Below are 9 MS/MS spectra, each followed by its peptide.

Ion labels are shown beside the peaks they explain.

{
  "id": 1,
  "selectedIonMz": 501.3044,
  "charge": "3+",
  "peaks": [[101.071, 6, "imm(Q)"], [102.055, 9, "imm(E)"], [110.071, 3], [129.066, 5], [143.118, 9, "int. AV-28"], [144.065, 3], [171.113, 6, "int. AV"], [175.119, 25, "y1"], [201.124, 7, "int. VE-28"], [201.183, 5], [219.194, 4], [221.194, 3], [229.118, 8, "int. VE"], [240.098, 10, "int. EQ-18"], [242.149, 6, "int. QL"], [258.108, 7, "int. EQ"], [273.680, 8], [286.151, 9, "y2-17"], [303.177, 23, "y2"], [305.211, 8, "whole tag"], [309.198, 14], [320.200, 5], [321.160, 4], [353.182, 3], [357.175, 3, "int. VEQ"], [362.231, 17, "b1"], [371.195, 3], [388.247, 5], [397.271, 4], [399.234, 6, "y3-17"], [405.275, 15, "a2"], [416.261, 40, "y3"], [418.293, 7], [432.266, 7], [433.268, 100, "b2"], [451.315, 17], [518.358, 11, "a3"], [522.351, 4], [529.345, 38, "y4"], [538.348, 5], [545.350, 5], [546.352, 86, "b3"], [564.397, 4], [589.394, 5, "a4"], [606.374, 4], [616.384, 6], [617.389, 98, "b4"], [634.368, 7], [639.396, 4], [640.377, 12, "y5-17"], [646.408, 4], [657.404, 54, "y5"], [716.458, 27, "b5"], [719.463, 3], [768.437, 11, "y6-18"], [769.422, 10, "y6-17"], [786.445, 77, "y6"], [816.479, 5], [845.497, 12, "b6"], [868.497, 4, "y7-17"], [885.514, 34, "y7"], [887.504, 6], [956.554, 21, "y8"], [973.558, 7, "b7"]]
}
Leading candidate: (+304.21)-GAIAVEQLLQR, firm
Formula: C59[13C]7H116N19[15N]O19 | Calculated mass: 1500.8931 Da | Measured neutral mass: 1500.891 Da

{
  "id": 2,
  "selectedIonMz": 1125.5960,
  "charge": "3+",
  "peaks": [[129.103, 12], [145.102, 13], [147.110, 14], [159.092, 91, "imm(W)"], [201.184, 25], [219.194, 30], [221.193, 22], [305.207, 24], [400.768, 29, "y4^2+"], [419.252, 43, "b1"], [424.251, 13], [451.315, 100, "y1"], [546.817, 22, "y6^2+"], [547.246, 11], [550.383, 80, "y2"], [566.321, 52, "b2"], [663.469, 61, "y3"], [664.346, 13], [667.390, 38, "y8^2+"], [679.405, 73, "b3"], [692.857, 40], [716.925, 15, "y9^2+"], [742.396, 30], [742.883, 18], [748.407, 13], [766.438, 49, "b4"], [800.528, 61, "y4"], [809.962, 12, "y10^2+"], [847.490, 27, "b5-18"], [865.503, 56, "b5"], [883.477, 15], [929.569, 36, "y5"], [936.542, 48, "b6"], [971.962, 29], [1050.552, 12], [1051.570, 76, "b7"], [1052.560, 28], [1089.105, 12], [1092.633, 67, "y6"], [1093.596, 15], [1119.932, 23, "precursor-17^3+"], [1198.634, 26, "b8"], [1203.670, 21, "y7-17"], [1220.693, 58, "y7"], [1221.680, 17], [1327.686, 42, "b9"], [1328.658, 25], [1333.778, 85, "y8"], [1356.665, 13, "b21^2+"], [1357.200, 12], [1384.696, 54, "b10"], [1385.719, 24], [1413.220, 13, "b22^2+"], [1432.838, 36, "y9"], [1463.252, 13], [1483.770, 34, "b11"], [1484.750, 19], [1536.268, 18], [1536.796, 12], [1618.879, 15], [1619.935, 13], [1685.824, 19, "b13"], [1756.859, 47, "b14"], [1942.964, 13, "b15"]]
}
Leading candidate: (+304.21)-NFLSVADFEGVSDAWVLQYEHLVK(+304.21), firm
Formula: C143[13C]14H236N36[15N]2O44 | Calculated mass: 3373.7808 Da | Measured neutral mass: 3373.766 Da

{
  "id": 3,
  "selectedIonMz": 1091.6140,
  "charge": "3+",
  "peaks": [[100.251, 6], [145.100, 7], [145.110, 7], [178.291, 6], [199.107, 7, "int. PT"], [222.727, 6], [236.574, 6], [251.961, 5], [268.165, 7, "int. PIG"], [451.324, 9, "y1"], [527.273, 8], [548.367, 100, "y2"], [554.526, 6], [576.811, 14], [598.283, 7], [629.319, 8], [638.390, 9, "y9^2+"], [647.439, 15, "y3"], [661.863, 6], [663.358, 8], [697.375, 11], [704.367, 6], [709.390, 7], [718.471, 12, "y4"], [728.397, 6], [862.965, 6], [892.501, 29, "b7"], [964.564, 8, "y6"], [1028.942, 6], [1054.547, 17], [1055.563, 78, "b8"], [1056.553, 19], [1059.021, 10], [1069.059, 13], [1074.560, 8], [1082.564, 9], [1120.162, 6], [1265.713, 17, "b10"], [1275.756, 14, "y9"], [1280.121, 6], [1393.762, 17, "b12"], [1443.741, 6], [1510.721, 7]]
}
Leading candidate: (+304.21)-SLSATGAYPIGALEQFSPTIM(+15.99)VAVPK(+304.21), good
Formula: C135[13C]14H242N34[15N]2O43S | Calculated mass: 3271.7988 Da | Measured neutral mass: 3271.820 Da

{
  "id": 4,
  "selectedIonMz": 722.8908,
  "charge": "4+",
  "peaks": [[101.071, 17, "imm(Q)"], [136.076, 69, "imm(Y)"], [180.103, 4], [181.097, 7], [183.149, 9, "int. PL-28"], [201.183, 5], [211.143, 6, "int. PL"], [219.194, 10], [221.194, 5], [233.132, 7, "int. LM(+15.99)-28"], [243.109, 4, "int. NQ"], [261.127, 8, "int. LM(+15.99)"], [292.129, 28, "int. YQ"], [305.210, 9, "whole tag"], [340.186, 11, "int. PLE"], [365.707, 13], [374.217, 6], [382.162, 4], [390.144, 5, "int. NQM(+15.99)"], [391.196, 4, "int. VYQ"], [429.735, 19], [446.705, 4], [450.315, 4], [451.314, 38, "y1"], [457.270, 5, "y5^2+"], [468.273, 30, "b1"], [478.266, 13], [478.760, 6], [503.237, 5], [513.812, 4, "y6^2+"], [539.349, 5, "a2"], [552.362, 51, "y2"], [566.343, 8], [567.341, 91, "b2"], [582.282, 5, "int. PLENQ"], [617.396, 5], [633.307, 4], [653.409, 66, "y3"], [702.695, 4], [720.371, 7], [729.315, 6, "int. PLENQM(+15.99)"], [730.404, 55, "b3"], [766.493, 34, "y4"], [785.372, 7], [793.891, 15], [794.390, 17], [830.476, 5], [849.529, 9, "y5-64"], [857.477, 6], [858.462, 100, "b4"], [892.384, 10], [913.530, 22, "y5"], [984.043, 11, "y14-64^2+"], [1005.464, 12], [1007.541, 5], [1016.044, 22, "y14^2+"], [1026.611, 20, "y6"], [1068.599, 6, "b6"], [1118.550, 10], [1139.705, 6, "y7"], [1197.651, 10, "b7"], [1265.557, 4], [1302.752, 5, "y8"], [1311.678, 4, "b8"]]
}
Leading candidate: (+304.21)-YVYQPLENQM(+15.99)YLLM(+15.99)ITTK(+304.21), firm
Formula: C118[13C]14H210N28[15N]2O37S2 | Calculated mass: 2887.5325 Da | Measured neutral mass: 2887.534 Da

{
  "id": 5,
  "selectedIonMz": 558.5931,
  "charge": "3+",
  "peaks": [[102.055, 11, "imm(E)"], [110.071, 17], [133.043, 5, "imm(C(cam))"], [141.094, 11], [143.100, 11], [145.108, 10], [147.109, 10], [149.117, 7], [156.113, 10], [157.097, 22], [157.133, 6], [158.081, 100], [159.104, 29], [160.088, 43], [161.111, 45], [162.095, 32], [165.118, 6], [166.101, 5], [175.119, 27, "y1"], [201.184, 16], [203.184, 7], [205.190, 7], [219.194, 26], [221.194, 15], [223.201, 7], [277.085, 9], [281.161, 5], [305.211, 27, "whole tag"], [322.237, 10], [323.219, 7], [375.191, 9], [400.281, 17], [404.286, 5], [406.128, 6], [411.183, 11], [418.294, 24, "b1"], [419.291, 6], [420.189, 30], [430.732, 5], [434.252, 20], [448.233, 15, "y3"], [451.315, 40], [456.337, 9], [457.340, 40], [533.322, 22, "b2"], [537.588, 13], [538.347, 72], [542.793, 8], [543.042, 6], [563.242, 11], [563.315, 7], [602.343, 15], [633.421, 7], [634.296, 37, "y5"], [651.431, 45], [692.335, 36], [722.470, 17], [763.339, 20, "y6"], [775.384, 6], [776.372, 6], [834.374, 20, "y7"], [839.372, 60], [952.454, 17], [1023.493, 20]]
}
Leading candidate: (+304.21)-IDC(+57.02)M(+15.99)AEADLC(+57.02)R, good
Formula: C59[13C]7H112N19[15N]O24S3 | Calculated mass: 1672.7526 Da | Measured neutral mass: 1672.757 Da

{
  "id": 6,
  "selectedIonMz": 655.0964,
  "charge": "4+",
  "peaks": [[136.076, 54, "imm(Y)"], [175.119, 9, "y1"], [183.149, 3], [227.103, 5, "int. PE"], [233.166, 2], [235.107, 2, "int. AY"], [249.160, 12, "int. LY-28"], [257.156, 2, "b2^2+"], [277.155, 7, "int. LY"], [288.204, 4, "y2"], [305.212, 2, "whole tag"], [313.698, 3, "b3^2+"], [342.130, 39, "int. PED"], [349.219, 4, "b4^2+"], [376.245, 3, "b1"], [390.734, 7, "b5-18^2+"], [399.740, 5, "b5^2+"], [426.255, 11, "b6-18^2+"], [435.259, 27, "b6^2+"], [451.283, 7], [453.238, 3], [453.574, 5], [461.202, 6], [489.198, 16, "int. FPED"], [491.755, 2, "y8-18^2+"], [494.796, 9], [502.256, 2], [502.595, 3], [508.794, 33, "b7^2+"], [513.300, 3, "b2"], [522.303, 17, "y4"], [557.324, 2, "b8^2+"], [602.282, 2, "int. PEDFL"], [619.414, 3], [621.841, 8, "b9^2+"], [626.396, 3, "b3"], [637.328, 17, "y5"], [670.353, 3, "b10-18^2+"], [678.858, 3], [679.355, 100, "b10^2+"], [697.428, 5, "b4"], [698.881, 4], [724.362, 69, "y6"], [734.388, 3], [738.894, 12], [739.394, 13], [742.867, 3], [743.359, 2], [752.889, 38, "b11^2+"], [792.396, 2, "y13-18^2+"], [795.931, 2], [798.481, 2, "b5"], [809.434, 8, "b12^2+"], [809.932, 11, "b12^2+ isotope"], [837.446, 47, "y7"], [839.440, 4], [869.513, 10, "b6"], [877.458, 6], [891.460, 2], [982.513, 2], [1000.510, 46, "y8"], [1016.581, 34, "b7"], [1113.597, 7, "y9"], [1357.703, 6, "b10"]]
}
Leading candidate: (+304.21)-AHLATAFPEDFLYLSDAYIR, firm
Formula: C116[13C]7H181N28[15N]O34 | Calculated mass: 2616.3531 Da | Measured neutral mass: 2616.356 Da

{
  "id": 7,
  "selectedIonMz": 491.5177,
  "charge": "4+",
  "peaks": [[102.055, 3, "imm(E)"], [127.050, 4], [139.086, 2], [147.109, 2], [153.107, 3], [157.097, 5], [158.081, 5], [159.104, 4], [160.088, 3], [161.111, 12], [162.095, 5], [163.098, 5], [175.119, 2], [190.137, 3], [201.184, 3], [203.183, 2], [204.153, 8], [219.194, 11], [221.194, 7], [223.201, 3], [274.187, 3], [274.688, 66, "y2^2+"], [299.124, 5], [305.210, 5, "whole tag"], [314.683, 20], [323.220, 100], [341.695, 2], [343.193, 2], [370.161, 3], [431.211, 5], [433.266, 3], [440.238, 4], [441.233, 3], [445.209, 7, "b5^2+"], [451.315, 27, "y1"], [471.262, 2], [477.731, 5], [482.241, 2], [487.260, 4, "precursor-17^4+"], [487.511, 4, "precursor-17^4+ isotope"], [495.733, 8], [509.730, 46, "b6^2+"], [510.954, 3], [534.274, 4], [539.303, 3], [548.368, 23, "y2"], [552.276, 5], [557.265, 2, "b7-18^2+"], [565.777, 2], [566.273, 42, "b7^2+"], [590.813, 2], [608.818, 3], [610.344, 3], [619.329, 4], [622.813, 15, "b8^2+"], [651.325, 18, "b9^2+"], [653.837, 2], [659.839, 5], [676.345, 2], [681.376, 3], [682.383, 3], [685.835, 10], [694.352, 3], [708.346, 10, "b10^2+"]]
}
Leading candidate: (+304.21)-GM(+15.99)ENHELLGNPK(+304.21), firm
Formula: C70[13C]14H139N23[15N]2O26S | Calculated mass: 1962.0454 Da | Measured neutral mass: 1962.042 Da

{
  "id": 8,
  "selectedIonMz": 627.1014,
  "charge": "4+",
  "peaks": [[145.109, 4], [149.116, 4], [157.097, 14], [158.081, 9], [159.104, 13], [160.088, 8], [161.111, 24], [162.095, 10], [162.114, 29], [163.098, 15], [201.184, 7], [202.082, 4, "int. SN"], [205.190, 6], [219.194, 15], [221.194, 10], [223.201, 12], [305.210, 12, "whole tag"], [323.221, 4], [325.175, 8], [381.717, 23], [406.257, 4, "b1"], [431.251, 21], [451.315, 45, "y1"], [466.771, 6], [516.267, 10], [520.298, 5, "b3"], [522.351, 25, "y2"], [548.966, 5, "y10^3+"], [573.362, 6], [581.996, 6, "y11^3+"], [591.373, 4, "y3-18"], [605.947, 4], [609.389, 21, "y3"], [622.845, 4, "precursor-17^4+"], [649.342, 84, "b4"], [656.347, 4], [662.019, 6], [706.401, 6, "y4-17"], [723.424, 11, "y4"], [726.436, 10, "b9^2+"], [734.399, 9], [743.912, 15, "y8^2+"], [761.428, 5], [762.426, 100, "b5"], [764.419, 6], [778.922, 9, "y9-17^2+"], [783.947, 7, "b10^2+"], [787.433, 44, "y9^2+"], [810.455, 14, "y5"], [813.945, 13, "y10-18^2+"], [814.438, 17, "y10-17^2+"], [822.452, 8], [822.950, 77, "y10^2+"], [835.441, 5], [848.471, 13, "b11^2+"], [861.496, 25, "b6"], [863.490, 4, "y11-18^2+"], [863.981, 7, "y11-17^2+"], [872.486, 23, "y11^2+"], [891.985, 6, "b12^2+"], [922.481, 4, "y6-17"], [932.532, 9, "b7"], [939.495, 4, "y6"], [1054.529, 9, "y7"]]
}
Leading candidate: (+304.21)-TGGELVASK(+304.21)DESNSAK(+304.21), firm
Formula: C85[13C]21H181N28[15N]3O37 | Calculated mass: 2504.3850 Da | Measured neutral mass: 2504.376 Da

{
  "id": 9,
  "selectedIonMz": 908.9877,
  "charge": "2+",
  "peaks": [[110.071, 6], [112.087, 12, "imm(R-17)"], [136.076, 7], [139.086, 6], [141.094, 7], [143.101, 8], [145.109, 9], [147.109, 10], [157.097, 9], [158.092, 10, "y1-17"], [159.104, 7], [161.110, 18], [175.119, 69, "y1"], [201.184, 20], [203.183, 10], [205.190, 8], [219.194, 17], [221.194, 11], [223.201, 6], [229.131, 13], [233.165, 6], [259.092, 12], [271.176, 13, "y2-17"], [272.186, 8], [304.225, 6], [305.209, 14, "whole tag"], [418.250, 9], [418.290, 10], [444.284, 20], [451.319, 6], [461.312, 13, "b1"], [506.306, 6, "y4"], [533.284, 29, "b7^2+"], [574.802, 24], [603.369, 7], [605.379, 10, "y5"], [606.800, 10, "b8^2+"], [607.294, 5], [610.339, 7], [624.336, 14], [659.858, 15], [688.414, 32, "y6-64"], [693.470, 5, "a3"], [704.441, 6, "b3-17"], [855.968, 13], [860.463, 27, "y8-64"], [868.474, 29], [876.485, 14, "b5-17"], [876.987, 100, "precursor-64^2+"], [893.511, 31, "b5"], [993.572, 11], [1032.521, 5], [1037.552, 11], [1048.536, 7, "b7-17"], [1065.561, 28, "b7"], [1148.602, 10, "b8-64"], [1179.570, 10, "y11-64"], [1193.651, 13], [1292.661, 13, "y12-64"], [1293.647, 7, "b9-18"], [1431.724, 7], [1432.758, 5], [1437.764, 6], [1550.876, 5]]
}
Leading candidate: (+304.21)-RLFGDGDM(+15.99)VAFLR, firm
Formula: C74[13C]7H129N22[15N]O22S | Calculated mass: 1815.9608 Da | Measured neutral mass: 1815.961 Da

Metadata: Species of origin: Phaeodactylum tricornutum. The peptides result from digestion with trypsin. The instrument in this experiment was LTQ Orbitrap Velos.